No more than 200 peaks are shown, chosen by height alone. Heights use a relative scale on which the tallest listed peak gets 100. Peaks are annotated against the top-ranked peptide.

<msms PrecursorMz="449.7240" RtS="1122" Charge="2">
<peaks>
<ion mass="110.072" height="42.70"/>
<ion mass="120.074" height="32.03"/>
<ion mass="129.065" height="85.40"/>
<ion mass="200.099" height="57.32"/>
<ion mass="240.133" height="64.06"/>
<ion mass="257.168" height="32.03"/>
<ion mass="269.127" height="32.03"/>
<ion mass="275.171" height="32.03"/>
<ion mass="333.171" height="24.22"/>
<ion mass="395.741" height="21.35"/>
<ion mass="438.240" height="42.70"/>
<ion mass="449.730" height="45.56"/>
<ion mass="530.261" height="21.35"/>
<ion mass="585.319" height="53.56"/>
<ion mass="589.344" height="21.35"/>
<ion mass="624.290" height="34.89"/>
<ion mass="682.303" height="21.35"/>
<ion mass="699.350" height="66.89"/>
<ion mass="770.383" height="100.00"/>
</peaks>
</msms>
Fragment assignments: 275.171 [y2]; 438.240 [y3]; 699.350 [y5]; 770.383 [y6]; 129.065 [b2]; 200.099 [b3]
First choice: GAANFYQK
P(correct): 95%
Runners-up: n/a
Formula: C41H59N11O12
Theoretical neutral mass: 897.4345 Da
Bond coverage: 4 of 7
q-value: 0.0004
Taxon: Escherichia coli
Residues the ladder does not order: G1-A2, N4-F5, Q7-K8

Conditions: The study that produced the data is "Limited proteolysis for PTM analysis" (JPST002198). Protease used: trypsin. Spectrometer: TripleTOF 5600.